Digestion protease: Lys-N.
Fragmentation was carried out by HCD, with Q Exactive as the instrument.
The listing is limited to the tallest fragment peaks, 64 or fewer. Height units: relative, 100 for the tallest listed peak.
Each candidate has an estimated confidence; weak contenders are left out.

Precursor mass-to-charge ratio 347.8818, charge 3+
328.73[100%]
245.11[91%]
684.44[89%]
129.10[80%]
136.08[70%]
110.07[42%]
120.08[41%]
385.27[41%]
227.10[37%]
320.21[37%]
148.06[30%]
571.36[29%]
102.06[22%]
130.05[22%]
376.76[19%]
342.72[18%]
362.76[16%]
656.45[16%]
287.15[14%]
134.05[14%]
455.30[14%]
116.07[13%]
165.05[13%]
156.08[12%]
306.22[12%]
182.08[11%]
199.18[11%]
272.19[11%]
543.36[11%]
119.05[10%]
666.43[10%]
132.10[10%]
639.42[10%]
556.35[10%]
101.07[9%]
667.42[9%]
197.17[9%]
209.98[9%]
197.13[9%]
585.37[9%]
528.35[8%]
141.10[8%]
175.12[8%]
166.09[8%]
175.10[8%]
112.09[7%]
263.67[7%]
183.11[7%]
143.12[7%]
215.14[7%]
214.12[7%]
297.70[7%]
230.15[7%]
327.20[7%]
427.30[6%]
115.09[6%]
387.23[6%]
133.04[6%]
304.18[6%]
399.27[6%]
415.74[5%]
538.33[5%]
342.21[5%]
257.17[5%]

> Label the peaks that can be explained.
148.06 (y1 +E), 245.11 (y2 +P), 230.15 (b2 +KT), 571.36 (b6), 684.44 (b7 +L), 342.72 (b7^2), 399.27 (b8^2 +L), 130.05 (y1-H2O), 227.10 (y2-H2O), 666.43 (b7-H2O), 667.42 (b7-NH3), 543.36 (a6), 656.45 (a7), 214.12 (int(GGV)), 327.20 (int(GGVL)), 342.21 (int(KGGV)), 102.06 (imm(E))

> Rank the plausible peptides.
KTKGGVLLPE
Conf.: 0.99
Not ruled out: none close

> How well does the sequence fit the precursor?
Calculated m/z: 347.8816; error: +0.6 ppm.

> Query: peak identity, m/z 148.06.
It is y1 at m/z 148.06: the last residue (E), charge 1+.